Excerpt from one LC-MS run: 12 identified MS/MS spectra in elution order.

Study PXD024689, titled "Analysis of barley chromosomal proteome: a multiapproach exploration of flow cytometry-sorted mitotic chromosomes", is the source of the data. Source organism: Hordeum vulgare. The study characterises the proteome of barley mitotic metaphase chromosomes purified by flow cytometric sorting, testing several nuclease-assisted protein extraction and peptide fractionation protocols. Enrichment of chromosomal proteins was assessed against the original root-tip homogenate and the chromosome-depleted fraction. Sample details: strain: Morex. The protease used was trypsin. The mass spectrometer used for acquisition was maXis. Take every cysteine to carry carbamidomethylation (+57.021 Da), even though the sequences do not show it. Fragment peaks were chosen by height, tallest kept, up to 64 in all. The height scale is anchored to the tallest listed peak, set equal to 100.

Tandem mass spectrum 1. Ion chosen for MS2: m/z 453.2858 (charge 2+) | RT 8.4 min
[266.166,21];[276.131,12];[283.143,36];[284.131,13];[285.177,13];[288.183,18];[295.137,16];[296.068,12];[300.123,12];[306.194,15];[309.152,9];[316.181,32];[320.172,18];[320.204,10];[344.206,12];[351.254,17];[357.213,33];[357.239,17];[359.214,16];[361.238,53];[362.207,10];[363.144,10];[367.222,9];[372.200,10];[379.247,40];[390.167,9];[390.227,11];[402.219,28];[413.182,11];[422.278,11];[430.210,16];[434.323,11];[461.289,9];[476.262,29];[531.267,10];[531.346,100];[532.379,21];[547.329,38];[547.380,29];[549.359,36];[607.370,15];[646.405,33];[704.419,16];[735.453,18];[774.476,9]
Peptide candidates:
  GIIKHPVAA | probable, 90%
Calculated mass: 904.5494 Da
Fragment annotation:
[266.166,21] <?>;[276.131,12] <?>;[283.143,36] <?>;[284.131,13] <?>;[285.177,13] <?>;[288.183,18] <?>;[295.137,16] <?>;[296.068,12] <?>;[300.123,12] <?>;[306.194,15] <?>;[309.152,9] <?>;[316.181,32] <?>;[320.172,18] <?>;[320.204,10] <?>;[344.206,12] <?>;[351.254,17] <?>;[357.213,33] <y(4)>;[357.239,17] <?>;[359.214,16] <?>;[361.238,53] <?>;[362.207,10] <?>;[363.144,10] <?>;[367.222,9] <?>;[372.200,10] <?>;[379.247,40] <internal IKH>;[390.167,9] <?>;[390.227,11] <?>;[402.219,28] <?>;[413.182,11] <?>;[422.278,11] <?>;[430.210,16] <?>;[434.323,11] <?>;[461.289,9] <?>;[476.262,29] <?>;[531.267,10] <?>;[531.346,100] <b(5)-H2O>;[532.379,21] <?>;[547.329,38] <?>;[547.380,29] <?>;[549.359,36] <b(5)>;[607.370,15] <?>;[646.405,33] <b(6)>;[704.419,16] <?>;[735.453,18] <y(7)>;[774.476,9] <?>

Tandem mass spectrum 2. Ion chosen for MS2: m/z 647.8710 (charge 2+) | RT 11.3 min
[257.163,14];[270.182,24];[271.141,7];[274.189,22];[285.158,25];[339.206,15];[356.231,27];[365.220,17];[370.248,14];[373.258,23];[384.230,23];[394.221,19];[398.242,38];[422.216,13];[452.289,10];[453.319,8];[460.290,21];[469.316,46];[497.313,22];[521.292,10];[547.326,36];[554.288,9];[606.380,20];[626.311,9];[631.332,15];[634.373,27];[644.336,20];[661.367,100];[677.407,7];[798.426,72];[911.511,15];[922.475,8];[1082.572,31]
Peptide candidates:
  LVGGGLHNSSVVR | secure, 99%
Calculated mass: 1293.7153 Da
Fragment annotation:
[257.163,14] <y(2)-NH3>;[270.182,24] <b(3)>;[271.141,7] <internal VGGG>;[274.189,22] <y(2)>;[285.158,25] <internal GGGL>;[339.206,15] <?>;[356.231,27] <y(3)-NH3>;[365.220,17] <?>;[370.248,14] <?>;[373.258,23] <y(3)>;[384.230,23] <b(5)>;[394.221,19] <?>;[398.242,38] <?>;[422.216,13] <internal GLHN>;[452.289,10] <?>;[453.319,8] <?>;[460.290,21] <y(4)>;[469.316,46] <a(6)>;[497.313,22] <b(6)>;[521.292,10] <?>;[547.326,36] <y(5)>;[554.288,9] <?>;[606.380,20] <a(7)>;[626.311,9] <?>;[631.332,15] <?>;[634.373,27] <b(7)>;[644.336,20] <y(6)-NH3>;[661.367,100] <y(6)>;[677.407,7] <?>;[798.426,72] <y(7)>;[911.511,15] <y(8)>;[922.475,8] <b(10)>;[1082.572,31] <y(11)>

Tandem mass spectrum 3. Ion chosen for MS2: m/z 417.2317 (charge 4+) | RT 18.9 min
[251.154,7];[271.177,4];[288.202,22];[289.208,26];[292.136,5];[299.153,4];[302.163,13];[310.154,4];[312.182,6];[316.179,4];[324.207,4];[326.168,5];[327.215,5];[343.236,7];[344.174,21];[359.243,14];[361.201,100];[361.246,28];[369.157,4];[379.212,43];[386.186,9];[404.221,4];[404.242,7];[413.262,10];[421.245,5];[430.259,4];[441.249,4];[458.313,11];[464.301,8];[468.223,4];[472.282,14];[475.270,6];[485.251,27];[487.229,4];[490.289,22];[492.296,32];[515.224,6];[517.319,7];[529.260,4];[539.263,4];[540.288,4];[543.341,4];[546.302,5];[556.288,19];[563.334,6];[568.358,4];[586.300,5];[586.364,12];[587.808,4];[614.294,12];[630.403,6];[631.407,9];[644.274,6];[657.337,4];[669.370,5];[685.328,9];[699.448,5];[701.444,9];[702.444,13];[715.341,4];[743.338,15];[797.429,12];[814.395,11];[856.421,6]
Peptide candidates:
  HIQLAVRNDEELTK | probable, 90%
Calculated mass: 1664.8846 Da | Protein's organism: Hordeum vulgare
Fragment annotation:
[251.154,7] <b(2)>;[271.177,4] <?>;[288.202,22] <?>;[289.208,26] <?>;[292.136,5] <?>;[299.153,4] <?>;[302.163,13] <?>;[310.154,4] <?>;[312.182,6] <?>;[316.179,4] <?>;[324.207,4] <?>;[326.168,5] <?>;[327.215,5] <internal AVR>;[343.236,7] <y(3)-H2O>;[344.174,21] <?>;[359.243,14] <?>;[361.201,100] <b(3)-H2O>;[361.246,28] <y(3)>;[369.157,4] <?>;[379.212,43] <b(3)>;[386.186,9] <?>;[404.221,4] <?>;[404.242,7] <?>;[413.262,10] <?>;[421.245,5] <?>;[430.259,4] <?>;[441.249,4] <?>;[458.313,11] <?>;[464.301,8] <a(4)>;[468.223,4] <?>;[472.282,14] <y(4)-H2O>;[475.270,6] <b(4)-NH3>;[485.251,27] <internal VRND>;[487.229,4] <?>;[490.289,22] <y(4)>;[492.296,32] <b(4)>;[515.224,6] <internal RNDE>;[517.319,7] <?>;[529.260,4] <?>;[539.263,4] <?>;[540.288,4] <?>;[543.341,4] <?>;[546.302,5] <b(5)-NH3>;[556.288,19] <?>;[563.334,6] <b(5)>;[568.358,4] <?>;[586.300,5] <?>;[586.364,12] <?>;[587.808,4] <y(10)^2>;[614.294,12] <?>;[630.403,6] <?>;[631.407,9] <?>;[644.274,6] <?>;[657.337,4] <?>;[669.370,5] <?>;[685.328,9] <?>;[699.448,5] <?>;[701.444,9] <?>;[702.444,13] <?>;[715.341,4] <?>;[743.338,15] <?>;[797.429,12] <?>;[814.395,11] <?>;[856.421,6] <?>

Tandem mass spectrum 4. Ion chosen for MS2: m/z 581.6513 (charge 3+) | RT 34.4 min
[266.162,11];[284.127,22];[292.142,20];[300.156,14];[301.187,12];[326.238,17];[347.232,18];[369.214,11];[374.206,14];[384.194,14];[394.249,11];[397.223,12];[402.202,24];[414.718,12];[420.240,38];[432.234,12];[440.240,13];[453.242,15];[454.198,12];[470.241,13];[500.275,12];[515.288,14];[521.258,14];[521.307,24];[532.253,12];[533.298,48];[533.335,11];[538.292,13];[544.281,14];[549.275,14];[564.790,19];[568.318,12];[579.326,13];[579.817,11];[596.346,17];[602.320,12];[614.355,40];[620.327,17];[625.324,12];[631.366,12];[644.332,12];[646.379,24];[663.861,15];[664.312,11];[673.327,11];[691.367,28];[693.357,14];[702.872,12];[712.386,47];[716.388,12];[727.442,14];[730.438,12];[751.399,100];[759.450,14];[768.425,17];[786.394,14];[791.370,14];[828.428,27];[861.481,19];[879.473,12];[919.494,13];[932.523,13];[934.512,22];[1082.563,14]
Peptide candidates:
  LQPGHKYCLLGELSK | secure, 99%
Calculated mass: 1741.9185 Da | Protein's organism: Hordeum vulgare
Fragment annotation:
[266.162,11] <?>;[284.127,22] <?>;[292.142,20] <internal PGH>;[300.156,14] <internal LGE>;[301.187,12] <?>;[326.238,17] <?>;[347.232,18] <y(3)>;[369.214,11] <?>;[374.206,14] <?>;[384.194,14] <?>;[394.249,11] <?>;[397.223,12] <?>;[402.202,24] <?>;[414.718,12] <?>;[420.240,38] <internal PGHK>;[432.234,12] <?>;[440.240,13] <?>;[453.242,15] <?>;[454.198,12] <?>;[470.241,13] <?>;[500.275,12] <?>;[515.288,14] <y(5)-H2O>;[521.258,14] <?>;[521.307,24] <?>;[532.253,12] <?>;[533.298,48] <y(5)>;[533.335,11] <?>;[538.292,13] <?>;[544.281,14] <?>;[549.275,14] <b(9)^2>;[564.790,19] <?>;[568.318,12] <?>;[579.326,13] <?>;[579.817,11] <?>;[596.346,17] <?>;[602.320,12] <?>;[614.355,40] <?>;[620.327,17] <?>;[625.324,12] <b(11)-H2O^2>;[631.366,12] <?>;[644.332,12] <?>;[646.379,24] <y(6)>;[663.861,15] <?>;[664.312,11] <?>;[673.327,11] <?>;[691.367,28] <?>;[693.357,14] <?>;[702.872,12] <y(12)^2>;[712.386,47] <?>;[716.388,12] <?>;[727.442,14] <?>;[730.438,12] <?>;[751.399,100] <y(13)^2>;[759.450,14] <?>;[768.425,17] <?>;[786.394,14] <?>;[791.370,14] <?>;[828.428,27] <?>;[861.481,19] <?>;[879.473,12] <?>;[919.494,13] <y(8)>;[932.523,13] <?>;[934.512,22] <?>;[1082.563,14] <y(9)>

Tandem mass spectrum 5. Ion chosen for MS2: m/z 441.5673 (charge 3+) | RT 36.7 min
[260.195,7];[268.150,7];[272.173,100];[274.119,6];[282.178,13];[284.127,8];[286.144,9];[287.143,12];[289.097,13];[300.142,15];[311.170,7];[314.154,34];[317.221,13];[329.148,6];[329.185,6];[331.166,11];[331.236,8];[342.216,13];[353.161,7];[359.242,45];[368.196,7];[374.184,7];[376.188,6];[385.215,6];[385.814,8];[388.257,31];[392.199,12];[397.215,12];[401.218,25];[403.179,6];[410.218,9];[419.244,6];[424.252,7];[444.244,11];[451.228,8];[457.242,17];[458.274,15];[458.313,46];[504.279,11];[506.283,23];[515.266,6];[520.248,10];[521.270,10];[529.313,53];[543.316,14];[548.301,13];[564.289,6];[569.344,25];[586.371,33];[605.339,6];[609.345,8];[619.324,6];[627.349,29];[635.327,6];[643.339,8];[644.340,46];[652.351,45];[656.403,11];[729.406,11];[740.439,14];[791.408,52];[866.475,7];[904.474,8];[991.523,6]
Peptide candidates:
  TVMSIFDKEPR | secure, 99%
Calculated mass: 1321.6700 Da | Protein's organism: Hordeum vulgare
Fragment annotation:
[260.195,7] <?>;[268.150,7] <?>;[272.173,100] <y(2)>;[274.119,6] <?>;[282.178,13] <?>;[284.127,8] <?>;[286.144,9] <?>;[287.143,12] <?>;[289.097,13] <?>;[300.142,15] <?>;[311.170,7] <?>;[314.154,34] <b(3)-H2O>;[317.221,13] <?>;[329.148,6] <?>;[329.185,6] <?>;[331.166,11] <?>;[331.236,8] <?>;[342.216,13] <?>;[353.161,7] <?>;[359.242,45] <?>;[368.196,7] <?>;[374.184,7] <?>;[376.188,6] <internal IFD>;[385.215,6] <?>;[385.814,8] <?>;[388.257,31] <?>;[392.199,12] <?>;[397.215,12] <?>;[401.218,25] <y(3)>;[403.179,6] <?>;[410.218,9] <?>;[419.244,6] <?>;[424.252,7] <?>;[444.244,11] <y(7)-NH3^2>;[451.228,8] <?>;[457.242,17] <?>;[458.274,15] <?>;[458.313,46] <?>;[504.279,11] <?>;[506.283,23] <?>;[515.266,6] <?>;[520.248,10] <?>;[521.270,10] <?>;[529.313,53] <y(4)>;[543.316,14] <?>;[548.301,13] <?>;[564.289,6] <?>;[569.344,25] <?>;[586.371,33] <?>;[605.339,6] <?>;[609.345,8] <?>;[619.324,6] <?>;[627.349,29] <?>;[635.327,6] <?>;[643.339,8] <?>;[644.340,46] <y(5)>;[652.351,45] <?>;[656.403,11] <?>;[729.406,11] <?>;[740.439,14] <?>;[791.408,52] <y(6)>;[866.475,7] <?>;[904.474,8] <b(8)-H2O>;[991.523,6] <y(8)>

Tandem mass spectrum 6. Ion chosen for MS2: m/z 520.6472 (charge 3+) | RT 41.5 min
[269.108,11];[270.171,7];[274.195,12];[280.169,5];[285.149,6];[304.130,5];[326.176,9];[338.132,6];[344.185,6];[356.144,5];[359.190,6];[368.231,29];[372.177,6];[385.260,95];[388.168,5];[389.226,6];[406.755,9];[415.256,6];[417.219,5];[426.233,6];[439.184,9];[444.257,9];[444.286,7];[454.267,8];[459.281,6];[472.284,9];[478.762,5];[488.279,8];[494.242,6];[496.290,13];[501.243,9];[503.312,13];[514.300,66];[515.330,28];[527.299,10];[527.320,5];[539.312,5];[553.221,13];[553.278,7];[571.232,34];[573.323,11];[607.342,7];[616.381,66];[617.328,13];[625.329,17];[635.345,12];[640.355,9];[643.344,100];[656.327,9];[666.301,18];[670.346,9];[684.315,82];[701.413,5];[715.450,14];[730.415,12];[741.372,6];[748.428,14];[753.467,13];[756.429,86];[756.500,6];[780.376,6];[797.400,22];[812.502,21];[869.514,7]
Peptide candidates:
  LYKETIPVTQLVR | probable, 90%
Calculated mass: 1558.9083 Da | Protein's organism: Hordeum vulgare
Fragment annotation:
[269.108,11] <?>;[270.171,7] <?>;[274.195,12] <?>;[280.169,5] <?>;[285.149,6] <?>;[304.130,5] <?>;[326.176,9] <?>;[338.132,6] <?>;[344.185,6] <internal ETI>;[356.144,5] <?>;[359.190,6] <?>;[368.231,29] <?>;[372.177,6] <?>;[385.260,95] <?>;[388.168,5] <?>;[389.226,6] <?>;[406.755,9] <y(7)^2>;[415.256,6] <?>;[417.219,5] <?>;[426.233,6] <?>;[439.184,9] <?>;[444.257,9] <?>;[444.286,7] <?>;[454.267,8] <?>;[459.281,6] <?>;[472.284,9] <?>;[478.762,5] <?>;[488.279,8] <?>;[494.242,6] <?>;[496.290,13] <?>;[501.243,9] <?>;[503.312,13] <?>;[514.300,66] <b(9)-H2O^2>;[515.330,28] <y(4)>;[527.299,10] <?>;[527.320,5] <?>;[539.312,5] <?>;[553.221,13] <?>;[553.278,7] <?>;[571.232,34] <?>;[573.323,11] <?>;[607.342,7] <?>;[616.381,66] <y(5)>;[617.328,13] <b(5)-H2O>;[625.329,17] <?>;[635.345,12] <b(5)>;[640.355,9] <?>;[643.344,100] <?>;[656.327,9] <?>;[666.301,18] <?>;[670.346,9] <?>;[684.315,82] <?>;[701.413,5] <?>;[715.450,14] <y(6)>;[730.415,12] <b(6)-H2O>;[741.372,6] <?>;[748.428,14] <b(6)>;[753.467,13] <?>;[756.429,86] <?>;[756.500,6] <?>;[780.376,6] <?>;[797.400,22] <?>;[812.502,21] <y(7)>;[869.514,7] <?>

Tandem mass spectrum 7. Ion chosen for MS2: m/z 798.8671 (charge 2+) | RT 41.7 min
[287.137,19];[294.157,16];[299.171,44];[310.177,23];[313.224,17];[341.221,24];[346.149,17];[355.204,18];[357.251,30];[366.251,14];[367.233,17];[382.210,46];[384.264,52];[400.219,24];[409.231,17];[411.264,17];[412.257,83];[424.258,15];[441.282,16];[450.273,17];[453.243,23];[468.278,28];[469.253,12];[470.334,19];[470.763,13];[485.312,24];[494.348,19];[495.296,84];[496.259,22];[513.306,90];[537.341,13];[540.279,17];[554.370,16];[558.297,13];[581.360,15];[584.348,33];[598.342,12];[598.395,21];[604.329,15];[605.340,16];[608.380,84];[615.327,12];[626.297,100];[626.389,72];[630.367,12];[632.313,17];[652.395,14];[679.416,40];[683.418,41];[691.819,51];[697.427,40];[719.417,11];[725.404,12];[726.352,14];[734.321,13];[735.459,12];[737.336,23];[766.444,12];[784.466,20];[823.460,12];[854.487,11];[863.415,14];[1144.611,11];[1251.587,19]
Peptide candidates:
  VDMPGSFHTEWYK | secure, 99%
Calculated mass: 1595.7079 Da | Protein's organism: Hordeum vulgare
Fragment annotation:
[287.137,19] <?>;[294.157,16] <?>;[299.171,44] <?>;[310.177,23] <y(2)>;[313.224,17] <?>;[341.221,24] <?>;[346.149,17] <b(3)>;[355.204,18] <?>;[357.251,30] <?>;[366.251,14] <?>;[367.233,17] <?>;[382.210,46] <?>;[384.264,52] <?>;[400.219,24] <?>;[409.231,17] <?>;[411.264,17] <?>;[412.257,83] <?>;[424.258,15] <?>;[441.282,16] <?>;[450.273,17] <?>;[453.243,23] <?>;[468.278,28] <?>;[469.253,12] <?>;[470.334,19] <?>;[470.763,13] <?>;[485.312,24] <?>;[494.348,19] <?>;[495.296,84] <?>;[496.259,22] <y(3)>;[513.306,90] <?>;[537.341,13] <?>;[540.279,17] <?>;[554.370,16] <?>;[558.297,13] <?>;[581.360,15] <?>;[584.348,33] <?>;[598.342,12] <?>;[598.395,21] <?>;[604.329,15] <?>;[605.340,16] <?>;[608.380,84] <?>;[615.327,12] <?>;[626.297,100] <y(10)^2>;[626.389,72] <?>;[630.367,12] <?>;[632.313,17] <?>;[652.395,14] <?>;[679.416,40] <?>;[683.418,41] <?>;[691.819,51] <y(11)^2>;[697.427,40] <?>;[719.417,11] <?>;[725.404,12] <?>;[726.352,14] <y(5)>;[734.321,13] <b(7)>;[735.459,12] <?>;[737.336,23] <?>;[766.444,12] <?>;[784.466,20] <?>;[823.460,12] <?>;[854.487,11] <?>;[863.415,14] <y(6)>;[1144.611,11] <?>;[1251.587,19] <y(10)>

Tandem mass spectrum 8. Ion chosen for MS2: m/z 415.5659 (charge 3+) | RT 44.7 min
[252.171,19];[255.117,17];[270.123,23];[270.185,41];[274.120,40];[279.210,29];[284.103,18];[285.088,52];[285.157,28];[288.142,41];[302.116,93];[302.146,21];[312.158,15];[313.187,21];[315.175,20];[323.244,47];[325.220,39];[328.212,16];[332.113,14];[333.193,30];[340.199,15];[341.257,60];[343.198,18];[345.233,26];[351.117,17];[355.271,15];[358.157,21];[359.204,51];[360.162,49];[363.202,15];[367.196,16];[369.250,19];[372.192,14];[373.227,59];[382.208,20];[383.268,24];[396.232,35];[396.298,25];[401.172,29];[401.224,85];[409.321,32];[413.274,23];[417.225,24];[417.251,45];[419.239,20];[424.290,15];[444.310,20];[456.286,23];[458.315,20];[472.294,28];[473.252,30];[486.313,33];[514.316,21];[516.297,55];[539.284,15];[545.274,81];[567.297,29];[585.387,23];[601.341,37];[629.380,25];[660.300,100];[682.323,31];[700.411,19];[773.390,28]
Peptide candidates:
  VKIMLDWDPK | probable, 90%
Calculated mass: 1243.6635 Da
Fragment annotation:
[252.171,19] <?>;[255.117,17] <?>;[270.123,23] <?>;[270.185,41] <?>;[274.120,40] <?>;[279.210,29] <?>;[284.103,18] <?>;[285.088,52] <?>;[285.157,28] <?>;[288.142,41] <?>;[302.116,93] <?>;[302.146,21] <y(7)^3>;[312.158,15] <?>;[313.187,21] <?>;[315.175,20] <?>;[323.244,47] <b(3)-H2O>;[325.220,39] <?>;[328.212,16] <?>;[332.113,14] <?>;[333.193,30] <?>;[340.199,15] <?>;[341.257,60] <b(3)>;[343.198,18] <?>;[345.233,26] <?>;[351.117,17] <?>;[355.271,15] <?>;[358.157,21] <?>;[359.204,51] <?>;[360.162,49] <?>;[363.202,15] <?>;[367.196,16] <?>;[369.250,19] <?>;[372.192,14] <?>;[373.227,59] <?>;[382.208,20] <?>;[383.268,24] <?>;[396.232,35] <?>;[396.298,25] <?>;[401.172,29] <?>;[401.224,85] <?>;[409.321,32] <?>;[413.274,23] <?>;[417.225,24] <?>;[417.251,45] <?>;[419.239,20] <?>;[424.290,15] <?>;[444.310,20] <?>;[456.286,23] <?>;[458.315,20] <?>;[472.294,28] <b(4)>;[473.252,30] <?>;[486.313,33] <?>;[514.316,21] <?>;[516.297,55] <?>;[539.284,15] <?>;[545.274,81] <y(4)>;[567.297,29] <?>;[585.387,23] <b(5)>;[601.341,37] <?>;[629.380,25] <?>;[660.300,100] <y(5)>;[682.323,31] <?>;[700.411,19] <b(6)>;[773.390,28] <y(6)>

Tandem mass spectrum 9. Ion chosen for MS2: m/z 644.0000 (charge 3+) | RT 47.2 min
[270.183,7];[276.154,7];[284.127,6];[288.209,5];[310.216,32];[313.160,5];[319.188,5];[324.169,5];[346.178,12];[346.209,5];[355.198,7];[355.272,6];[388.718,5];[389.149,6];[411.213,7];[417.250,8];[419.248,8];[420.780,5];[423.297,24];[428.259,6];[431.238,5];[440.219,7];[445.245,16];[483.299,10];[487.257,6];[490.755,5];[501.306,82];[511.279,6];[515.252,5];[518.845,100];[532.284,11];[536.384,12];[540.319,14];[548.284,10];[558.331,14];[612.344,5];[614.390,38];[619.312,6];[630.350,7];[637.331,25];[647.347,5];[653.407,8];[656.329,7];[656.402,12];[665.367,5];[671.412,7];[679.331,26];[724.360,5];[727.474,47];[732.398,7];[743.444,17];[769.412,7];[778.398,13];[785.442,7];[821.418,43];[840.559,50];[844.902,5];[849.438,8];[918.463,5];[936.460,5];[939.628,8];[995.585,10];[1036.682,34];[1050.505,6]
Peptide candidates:
  LKIDCLHNSAVMELMR | probable, 90%
Calculated mass: 1928.9634 Da | Protein's organism: Hordeum vulgare
Fragment annotation:
[270.183,7] <?>;[276.154,7] <?>;[284.127,6] <?>;[288.209,5] <?>;[310.216,32] <?>;[313.160,5] <?>;[319.188,5] <?>;[324.169,5] <?>;[346.178,12] <?>;[346.209,5] <?>;[355.198,7] <?>;[355.272,6] <b(3)>;[388.718,5] <?>;[389.149,6] <?>;[411.213,7] <?>;[417.250,8] <?>;[419.248,8] <y(3)>;[420.780,5] <?>;[423.297,24] <?>;[428.259,6] <?>;[431.238,5] <?>;[440.219,7] <?>;[445.245,16] <?>;[483.299,10] <?>;[487.257,6] <?>;[490.755,5] <?>;[501.306,82] <?>;[511.279,6] <?>;[515.252,5] <?>;[518.845,100] <?>;[532.284,11] <?>;[536.384,12] <?>;[540.319,14] <?>;[548.284,10] <y(4)>;[558.331,14] <?>;[612.344,5] <?>;[614.390,38] <?>;[619.312,6] <?>;[630.350,7] <?>;[637.331,25] <?>;[647.347,5] <?>;[653.407,8] <?>;[656.329,7] <?>;[656.402,12] <?>;[665.367,5] <?>;[671.412,7] <?>;[679.331,26] <y(5)>;[724.360,5] <?>;[727.474,47] <?>;[732.398,7] <?>;[743.444,17] <?>;[769.412,7] <?>;[778.398,13] <y(6)>;[785.442,7] <?>;[821.418,43] <?>;[840.559,50] <?>;[844.902,5] <y(14)^2>;[849.438,8] <y(7)>;[918.463,5] <y(8)-H2O>;[936.460,5] <y(8)>;[939.628,8] <?>;[995.585,10] <?>;[1036.682,34] <?>;[1050.505,6] <y(9)>
Likely co-fragmented peptide: TFPVILLPKEK (2+), giving y(2) 276.154, b(3) 346.178, b(4) 445.245, y(4) 501.306, b(5) 558.331, y(5) 614.390, b(6) 671.412, y(6) 727.474, y(7) 840.559, y(8) 939.628, y(9) 1036.682

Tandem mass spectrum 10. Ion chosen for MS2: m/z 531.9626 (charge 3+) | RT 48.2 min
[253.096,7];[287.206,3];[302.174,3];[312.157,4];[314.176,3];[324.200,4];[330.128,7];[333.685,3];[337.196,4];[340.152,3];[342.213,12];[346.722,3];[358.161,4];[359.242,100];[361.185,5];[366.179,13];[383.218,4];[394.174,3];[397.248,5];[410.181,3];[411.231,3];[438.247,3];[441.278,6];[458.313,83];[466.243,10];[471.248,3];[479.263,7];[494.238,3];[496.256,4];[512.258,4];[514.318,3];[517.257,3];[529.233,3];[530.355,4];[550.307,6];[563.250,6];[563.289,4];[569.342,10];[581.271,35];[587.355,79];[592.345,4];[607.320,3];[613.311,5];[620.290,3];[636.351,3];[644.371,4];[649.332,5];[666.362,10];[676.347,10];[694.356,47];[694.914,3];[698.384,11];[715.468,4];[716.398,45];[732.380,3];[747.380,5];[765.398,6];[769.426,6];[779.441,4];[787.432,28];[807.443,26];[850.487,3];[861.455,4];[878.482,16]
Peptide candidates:
  SQLHDLLAEEVLAR | secure, 99%
Calculated mass: 1592.8522 Da | Protein's organism: Hordeum vulgare
Fragment annotation:
[253.096,7] <internal HD>;[287.206,3] <?>;[302.174,3] <?>;[312.157,4] <b(3)-NH3>;[314.176,3] <?>;[324.200,4] <?>;[330.128,7] <?>;[333.685,3] <?>;[337.196,4] <?>;[340.152,3] <internal EEV-H2O>;[342.213,12] <y(3)-NH3>;[346.722,3] <?>;[358.161,4] <internal EEV>;[359.242,100] <y(3)>;[361.185,5] <?>;[366.179,13] <internal LHD>;[383.218,4] <?>;[394.174,3] <?>;[397.248,5] <?>;[410.181,3] <?>;[411.231,3] <?>;[438.247,3] <a(4)>;[441.278,6] <?>;[458.313,83] <y(4)>;[466.243,10] <b(4)>;[471.248,3] <internal EEVL>;[479.263,7] <internal LHDL>;[494.238,3] <internal QLHD>;[496.256,4] <?>;[512.258,4] <?>;[514.318,3] <?>;[517.257,3] <?>;[529.233,3] <?>;[530.355,4] <?>;[550.307,6] <?>;[563.250,6] <?>;[563.289,4] <?>;[569.342,10] <y(5)-H2O>;[581.271,35] <b(5)>;[587.355,79] <y(5)>;[592.345,4] <?>;[607.320,3] <?>;[613.311,5] <?>;[620.290,3] <?>;[636.351,3] <?>;[644.371,4] <?>;[649.332,5] <?>;[666.362,10] <a(6)>;[676.347,10] <b(6)-H2O>;[694.356,47] <b(6)>;[694.914,3] <?>;[698.384,11] <y(6)-H2O>;[715.468,4] <?>;[716.398,45] <y(6)>;[732.380,3] <?>;[747.380,5] <?>;[765.398,6] <?>;[769.426,6] <y(7)-H2O>;[779.441,4] <a(7)>;[787.432,28] <y(7)>;[807.443,26] <b(7)>;[850.487,3] <a(8)>;[861.455,4] <b(8)-NH3>;[878.482,16] <b(8)>

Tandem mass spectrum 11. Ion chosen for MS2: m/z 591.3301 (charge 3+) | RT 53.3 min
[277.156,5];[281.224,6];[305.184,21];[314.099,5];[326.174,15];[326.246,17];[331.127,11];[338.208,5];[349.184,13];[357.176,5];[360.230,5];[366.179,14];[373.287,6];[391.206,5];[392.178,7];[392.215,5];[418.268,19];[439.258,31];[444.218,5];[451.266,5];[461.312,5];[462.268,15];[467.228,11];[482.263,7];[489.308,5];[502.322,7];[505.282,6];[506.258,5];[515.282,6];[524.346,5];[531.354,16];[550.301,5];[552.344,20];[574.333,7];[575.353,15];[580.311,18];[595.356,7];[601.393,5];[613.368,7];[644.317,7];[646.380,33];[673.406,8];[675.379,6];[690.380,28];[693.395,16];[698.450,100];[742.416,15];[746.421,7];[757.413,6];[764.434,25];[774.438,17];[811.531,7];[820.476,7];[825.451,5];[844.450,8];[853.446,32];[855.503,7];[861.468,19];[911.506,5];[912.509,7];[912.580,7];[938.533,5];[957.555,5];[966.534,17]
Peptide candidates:
  TIDHILAFSQDIISAK | secure, 99%
Calculated mass: 1770.9516 Da | Protein's organism: Hordeum vulgare
Fragment annotation:
[277.156,5] <?>;[281.224,6] <?>;[305.184,21] <y(3)>;[314.099,5] <?>;[326.174,15] <?>;[326.246,17] <?>;[331.127,11] <internal SQD>;[338.208,5] <?>;[349.184,13] <?>;[357.176,5] <?>;[360.230,5] <?>;[366.179,14] <internal IDH>;[373.287,6] <?>;[391.206,5] <?>;[392.178,7] <?>;[392.215,5] <?>;[418.268,19] <y(4)>;[439.258,31] <?>;[444.218,5] <?>;[451.266,5] <?>;[461.312,5] <?>;[462.268,15] <?>;[467.228,11] <b(4)>;[482.263,7] <?>;[489.308,5] <?>;[502.322,7] <?>;[505.282,6] <?>;[506.258,5] <?>;[515.282,6] <?>;[524.346,5] <?>;[531.354,16] <y(5)>;[550.301,5] <?>;[552.344,20] <?>;[574.333,7] <?>;[575.353,15] <?>;[580.311,18] <b(5)>;[595.356,7] <?>;[601.393,5] <?>;[613.368,7] <?>;[644.317,7] <?>;[646.380,33] <y(6)>;[673.406,8] <?>;[675.379,6] <b(6)-H2O>;[690.380,28] <?>;[693.395,16] <b(6)>;[698.450,100] <?>;[742.416,15] <?>;[746.421,7] <b(7)-H2O>;[757.413,6] <y(7)-NH3>;[764.434,25] <b(7)>;[774.438,17] <y(7)>;[811.531,7] <?>;[820.476,7] <?>;[825.451,5] <?>;[844.450,8] <y(8)-NH3>;[853.446,32] <?>;[855.503,7] <?>;[861.468,19] <y(8)>;[911.506,5] <b(8)>;[912.509,7] <?>;[912.580,7] <?>;[938.533,5] <?>;[957.555,5] <?>;[966.534,17] <?>

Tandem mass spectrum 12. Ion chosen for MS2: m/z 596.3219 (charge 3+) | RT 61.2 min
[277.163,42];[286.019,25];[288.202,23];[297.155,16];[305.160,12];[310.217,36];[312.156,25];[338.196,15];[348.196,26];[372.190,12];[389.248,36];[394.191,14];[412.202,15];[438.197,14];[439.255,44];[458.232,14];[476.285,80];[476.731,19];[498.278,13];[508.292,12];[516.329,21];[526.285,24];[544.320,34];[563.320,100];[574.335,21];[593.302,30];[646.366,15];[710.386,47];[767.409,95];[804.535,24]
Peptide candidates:
  AYLPVIESFGFSSTLR | secure, 99%
Calculated mass: 1785.9301 Da
Fragment annotation:
[277.163,42] <?>;[286.019,25] <?>;[288.202,23] <y(2)>;[297.155,16] <?>;[305.160,12] <?>;[310.217,36] <?>;[312.156,25] <?>;[338.196,15] <?>;[348.196,26] <b(3)>;[372.190,12] <?>;[389.248,36] <y(3)>;[394.191,14] <?>;[412.202,15] <?>;[438.197,14] <?>;[439.255,44] <internal PVIE>;[458.232,14] <?>;[476.285,80] <y(4)>;[476.731,19] <?>;[498.278,13] <?>;[508.292,12] <?>;[516.329,21] <?>;[526.285,24] <?>;[544.320,34] <b(5)>;[563.320,100] <y(5)>;[574.335,21] <?>;[593.302,30] <?>;[646.366,15] <?>;[710.386,47] <y(6)>;[767.409,95] <y(7)>;[804.535,24] <?>